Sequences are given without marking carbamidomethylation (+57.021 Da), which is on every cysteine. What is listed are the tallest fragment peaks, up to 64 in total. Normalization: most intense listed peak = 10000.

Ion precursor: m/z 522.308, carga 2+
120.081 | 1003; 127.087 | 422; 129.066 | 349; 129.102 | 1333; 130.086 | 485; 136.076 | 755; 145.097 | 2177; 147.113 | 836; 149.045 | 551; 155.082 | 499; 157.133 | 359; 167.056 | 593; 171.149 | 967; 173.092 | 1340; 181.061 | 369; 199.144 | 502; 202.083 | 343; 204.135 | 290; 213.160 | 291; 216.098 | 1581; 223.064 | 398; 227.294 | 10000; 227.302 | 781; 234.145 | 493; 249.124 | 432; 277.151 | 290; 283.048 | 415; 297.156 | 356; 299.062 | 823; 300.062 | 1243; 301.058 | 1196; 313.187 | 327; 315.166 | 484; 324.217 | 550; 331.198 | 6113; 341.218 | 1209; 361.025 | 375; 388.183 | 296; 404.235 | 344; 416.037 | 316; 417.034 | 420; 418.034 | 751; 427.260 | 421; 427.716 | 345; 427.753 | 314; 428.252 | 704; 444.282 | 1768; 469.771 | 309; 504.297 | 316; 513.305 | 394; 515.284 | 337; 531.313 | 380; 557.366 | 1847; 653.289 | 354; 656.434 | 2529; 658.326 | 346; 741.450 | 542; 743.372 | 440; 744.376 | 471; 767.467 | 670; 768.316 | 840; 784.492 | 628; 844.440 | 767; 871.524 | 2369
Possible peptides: {"ATSQVLLPSK": "secure"}
Formula: C46H82N12O15
Share of listed intensity explained: 45%
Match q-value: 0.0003
Measured neutral mass: 1042.601 Da
Cleavage: one end was not made by the enzyme
Order not shown by the fragments: A1-T2
Peak annotations: 147.113: y1; 234.145: y2; 331.198: y3; 444.282: y4; 557.366: y5; 656.434: y6; 784.492: y7; 871.524: y8; 173.092: b2; 388.183: b4; 129.102: y1-H2O; 130.086: y1-NH3; 313.187: y3-H2O; 767.467: y7-NH3; 427.753: y8-NH3++; 155.082: b2-H2O; 145.097: a2; 513.305: precursor-H2O++; 297.156: internal-SQV-H2O; 315.166: internal-SQV; 341.218: internal-QVL; 428.252: internal-SQVL

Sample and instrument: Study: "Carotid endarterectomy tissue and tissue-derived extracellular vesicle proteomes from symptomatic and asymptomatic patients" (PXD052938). The sample material stems from Homo sapiens. The protein sample was treated with trypsin for digestion. Mass spectrometer Orbitrap Exploris 480, fragmentation HCD.